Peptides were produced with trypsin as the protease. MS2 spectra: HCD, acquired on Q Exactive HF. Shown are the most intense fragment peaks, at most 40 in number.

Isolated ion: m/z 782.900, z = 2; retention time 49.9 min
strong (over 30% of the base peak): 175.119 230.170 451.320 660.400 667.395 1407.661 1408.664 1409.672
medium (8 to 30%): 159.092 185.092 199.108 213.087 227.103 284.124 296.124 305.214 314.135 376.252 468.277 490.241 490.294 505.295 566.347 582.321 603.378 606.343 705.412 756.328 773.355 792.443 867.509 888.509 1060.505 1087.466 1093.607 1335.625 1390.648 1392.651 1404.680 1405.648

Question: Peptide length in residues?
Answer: Number of residues: 11.

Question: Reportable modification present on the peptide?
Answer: Yes, the following: a TMTpro tag on the N-terminus.

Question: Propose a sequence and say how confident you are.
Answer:
#1 (+304.21)-AETVSPGEWER (confidence 99%)

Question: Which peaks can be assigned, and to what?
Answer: 159.092 imm. W; 175.119 y1; 284.124 internal PGE; 305.214 whole tag; 376.252 b1; 490.241 y3; 505.295 b2; 606.343 b3; 705.412 b4; 756.328 y6-NH3; 773.355 y6; 792.443 b5; 1060.505 y9

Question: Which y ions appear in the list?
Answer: y1, y3, y6 and y9.